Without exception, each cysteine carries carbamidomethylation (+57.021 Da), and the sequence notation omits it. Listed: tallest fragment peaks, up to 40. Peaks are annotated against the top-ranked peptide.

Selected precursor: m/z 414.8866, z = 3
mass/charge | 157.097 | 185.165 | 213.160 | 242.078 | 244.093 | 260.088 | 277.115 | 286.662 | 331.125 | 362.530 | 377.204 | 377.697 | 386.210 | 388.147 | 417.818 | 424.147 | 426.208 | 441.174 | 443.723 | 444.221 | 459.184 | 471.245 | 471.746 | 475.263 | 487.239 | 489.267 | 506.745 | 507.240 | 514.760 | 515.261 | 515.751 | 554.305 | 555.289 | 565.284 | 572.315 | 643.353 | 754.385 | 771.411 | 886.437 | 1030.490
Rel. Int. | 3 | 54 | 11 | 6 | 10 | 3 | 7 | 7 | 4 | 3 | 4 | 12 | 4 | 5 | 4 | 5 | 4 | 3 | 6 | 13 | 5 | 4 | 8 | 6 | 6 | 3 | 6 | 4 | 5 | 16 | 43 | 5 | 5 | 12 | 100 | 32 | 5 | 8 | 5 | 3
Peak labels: y4 = 475.263, y5 = 572.315, y5++ = 286.662, y6 = 643.353, y7 = 771.411, y7++ = 386.210, y8 = 886.437, y8++ = 443.723, y9++ = 487.239, y10 = 1030.490, y10++ = 515.751, y11++ = 565.284, b2 = 213.160, y5-H2O = 554.305, y5-NH3 = 555.289, y7-NH3 = 754.385, y7-H2O++ = 377.204, y7-NH3++ = 377.697, y10-H2O++ = 506.745, y10-NH3++ = 507.240, a2 = 185.165, internal VG = 157.097, internal GSD-H2O = 242.078, internal DQ = 244.093, internal GSD = 260.088, internal SDQ = 331.125, internal GSDQ = 388.147, internal PGRD = 426.208
Sequences that fit:
1) LVGSDQAPGRDK: 99%
Modified residues: none; Elemental formula: C51H87N17O19; Mass error: +1.3 ppm; Bond coverage: 8 of 11; Protein: Rab-like protein 6 (RABL6, Q3YEC7); Protein's organism: Homo sapiens; Residues the ladder does not order: G9-K12

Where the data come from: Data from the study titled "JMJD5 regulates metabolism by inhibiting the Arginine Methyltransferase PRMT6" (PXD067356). Species listed for the study: Homo sapiens and Mus musculus. Digestion of the proteins employed trypsin. Peptides were fragmented with HCD and the spectra were recorded on Orbitrap Fusion Lumos.